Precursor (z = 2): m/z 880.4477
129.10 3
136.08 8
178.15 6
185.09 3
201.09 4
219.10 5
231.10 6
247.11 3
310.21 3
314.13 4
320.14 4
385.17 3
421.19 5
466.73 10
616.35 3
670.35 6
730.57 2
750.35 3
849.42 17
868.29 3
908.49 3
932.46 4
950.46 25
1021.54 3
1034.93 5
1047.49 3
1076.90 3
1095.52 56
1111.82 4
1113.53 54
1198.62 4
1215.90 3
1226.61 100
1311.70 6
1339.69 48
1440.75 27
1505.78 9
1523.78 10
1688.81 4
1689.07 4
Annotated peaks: imm Y = 136.08, y2-H2O = 201.09, y2 = 219.10, internal TE = 231.10, y3 = 320.14, y4 = 421.19, b9-H2O++ = 466.73, b12++ = 670.35, b7 = 750.35, b8 = 849.42, b9-H2O = 932.46, b9 = 950.46, b10-H2O = 1095.52, b10 = 1113.53, a11 = 1198.62, b11 = 1226.61, a12 = 1311.70, b12 = 1339.69, b13 = 1440.75, b14-H2O = 1523.78
Ranking:
1. RGASNTYVTYLITTEA (99%)
Calculated mass: 1758.8788 Da; Mass error: +1.1 ppm; Explained intensity: 84%; Cleavages seen: 8 of 15; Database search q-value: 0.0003; Precursor neutral mass: 1758.881 Da; Residues whose order the peaks leave open: R1-Y7, E15-A16

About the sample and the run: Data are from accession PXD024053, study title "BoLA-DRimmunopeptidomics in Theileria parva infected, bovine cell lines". Derived from Bos taurus. Peptides analyzed as is, no protease digest.